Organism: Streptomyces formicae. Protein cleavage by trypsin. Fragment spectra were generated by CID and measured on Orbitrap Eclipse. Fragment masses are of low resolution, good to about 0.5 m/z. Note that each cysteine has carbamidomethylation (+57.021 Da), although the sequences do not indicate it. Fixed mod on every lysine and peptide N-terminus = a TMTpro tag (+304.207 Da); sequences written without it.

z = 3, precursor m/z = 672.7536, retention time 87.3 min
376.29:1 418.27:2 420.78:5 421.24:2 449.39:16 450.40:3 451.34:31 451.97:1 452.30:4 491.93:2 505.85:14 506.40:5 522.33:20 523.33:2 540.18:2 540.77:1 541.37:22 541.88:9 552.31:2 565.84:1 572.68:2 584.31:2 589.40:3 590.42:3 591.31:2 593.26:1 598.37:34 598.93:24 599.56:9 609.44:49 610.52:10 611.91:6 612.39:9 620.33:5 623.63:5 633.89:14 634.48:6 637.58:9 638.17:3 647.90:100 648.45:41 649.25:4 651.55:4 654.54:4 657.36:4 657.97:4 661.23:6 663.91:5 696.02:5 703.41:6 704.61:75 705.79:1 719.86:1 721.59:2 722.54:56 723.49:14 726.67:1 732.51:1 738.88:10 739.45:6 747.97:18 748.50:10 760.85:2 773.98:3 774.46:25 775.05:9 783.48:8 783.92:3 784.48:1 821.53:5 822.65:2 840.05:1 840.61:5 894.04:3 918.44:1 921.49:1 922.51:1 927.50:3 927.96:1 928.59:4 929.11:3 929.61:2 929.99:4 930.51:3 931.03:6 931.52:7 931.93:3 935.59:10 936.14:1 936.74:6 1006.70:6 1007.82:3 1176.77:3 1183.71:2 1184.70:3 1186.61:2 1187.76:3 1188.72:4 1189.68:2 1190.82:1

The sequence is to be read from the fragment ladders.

The precursor m/z of 672.7536 at charge 3+ translates to a neutral mass of 2015.239 Da.

Series: y; read from: C-terminus; start: water plus a proton (19.018):
y1 451.34: +432.32 = K(+304.21)
y2 522.33: +70.99 = A
y3 609.44: +87.11 = S
y4 722.54: +113.10 = L/I
y5 821.53: +98.99 = V
y6 935.59: +114.06 = N
y7 1006.70: +71.11 = A
y9 1176.77: +170.07 = possibly A + V, or G + L/I
Whole peptide (MH+) minus the last y ion: 839.48 = a gap, left open

The b-ion series, read from the N-terminus, with a start of 1.007 (one proton):
b? 590.42: +589.41 = possibly E + R, or V + W, after taking off the terminal +304.21
b? 703.41: +112.99 = L/I
b? 840.61: +137.20 = H

So far the sequence reads [589.41 Da]LH[170.07 Da]ANVLSAK, with masses in place of the unread parts. L is written for L/I.

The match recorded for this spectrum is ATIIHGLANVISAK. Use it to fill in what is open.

(tmtpro)-ATI accounts for the 589.41 gap (calc. 589.376).
GL accounts for the 170.07 gap (calc. 170.106).
The whole peptide comes to 2015.239 Da, against 2015.239 measured.

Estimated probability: 0.99
Annotation:
449.39,b6^2 or a2
451.34,y1
505.85,b7^2
522.33,y2
523.33,y2 iso1
541.37,b8^2
590.42,b3
598.37,b9^2
609.44,y3
610.52,y3 iso1
647.90,b10^2
657.36,y10^2
703.41,b4
704.61,b11^2
722.54,y4
723.49,y4 iso1
738.88,b12-H2O^2
747.97,b12^2
774.46,b13-H2O^2
783.48,b13^2
821.53,y5
822.65,y5 iso1
840.61,b5
935.59,y6
1006.70,y7
1007.82,y7 iso1
1176.77,y9